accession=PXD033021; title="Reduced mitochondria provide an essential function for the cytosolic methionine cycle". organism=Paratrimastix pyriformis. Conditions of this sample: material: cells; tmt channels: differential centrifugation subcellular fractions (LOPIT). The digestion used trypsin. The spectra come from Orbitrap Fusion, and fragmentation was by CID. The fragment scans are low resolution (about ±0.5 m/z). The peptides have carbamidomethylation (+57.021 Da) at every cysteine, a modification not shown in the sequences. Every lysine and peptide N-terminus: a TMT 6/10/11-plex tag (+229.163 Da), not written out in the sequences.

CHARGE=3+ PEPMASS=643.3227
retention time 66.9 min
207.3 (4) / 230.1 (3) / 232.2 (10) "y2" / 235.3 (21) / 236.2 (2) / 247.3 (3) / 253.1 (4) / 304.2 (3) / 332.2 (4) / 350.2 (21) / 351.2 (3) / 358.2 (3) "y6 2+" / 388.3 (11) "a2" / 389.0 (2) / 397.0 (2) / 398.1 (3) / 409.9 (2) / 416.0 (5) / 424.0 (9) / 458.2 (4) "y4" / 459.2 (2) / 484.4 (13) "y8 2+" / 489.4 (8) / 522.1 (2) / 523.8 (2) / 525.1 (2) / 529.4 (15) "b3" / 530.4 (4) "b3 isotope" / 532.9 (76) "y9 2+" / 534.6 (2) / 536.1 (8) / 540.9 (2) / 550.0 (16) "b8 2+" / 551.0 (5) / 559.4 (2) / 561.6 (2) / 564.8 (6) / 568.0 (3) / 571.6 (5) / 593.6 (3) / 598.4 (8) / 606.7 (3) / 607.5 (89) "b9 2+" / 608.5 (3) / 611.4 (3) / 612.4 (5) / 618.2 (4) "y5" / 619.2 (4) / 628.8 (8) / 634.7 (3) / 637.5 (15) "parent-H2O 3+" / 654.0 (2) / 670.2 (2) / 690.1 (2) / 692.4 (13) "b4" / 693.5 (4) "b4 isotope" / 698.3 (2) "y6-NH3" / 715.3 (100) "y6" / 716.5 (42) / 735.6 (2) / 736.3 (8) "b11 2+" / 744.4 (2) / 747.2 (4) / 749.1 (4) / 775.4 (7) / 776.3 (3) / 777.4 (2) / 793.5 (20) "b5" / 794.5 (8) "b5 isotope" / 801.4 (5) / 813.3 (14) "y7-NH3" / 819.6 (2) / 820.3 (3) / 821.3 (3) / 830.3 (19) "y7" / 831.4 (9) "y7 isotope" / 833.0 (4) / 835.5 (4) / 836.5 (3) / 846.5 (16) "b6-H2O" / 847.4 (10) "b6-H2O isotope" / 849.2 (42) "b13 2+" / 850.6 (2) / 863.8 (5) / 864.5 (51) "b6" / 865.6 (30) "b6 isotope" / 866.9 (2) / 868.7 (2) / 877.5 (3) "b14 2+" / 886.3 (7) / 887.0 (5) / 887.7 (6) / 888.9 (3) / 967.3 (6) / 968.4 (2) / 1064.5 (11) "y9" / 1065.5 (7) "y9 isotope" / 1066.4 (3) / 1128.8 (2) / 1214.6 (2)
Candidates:
1. SVLYTAPHDPCPEGR	99%
Molecular formula: C81[13C]4H131N22[15N]O26S
Calculated mass: 1926.9461 Da
Precursor error: +0.1 ppm
Intensity explained: 66%
Cleavages seen: 11 of 14
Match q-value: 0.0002
Protein's organism: Paratrimastix pyriformis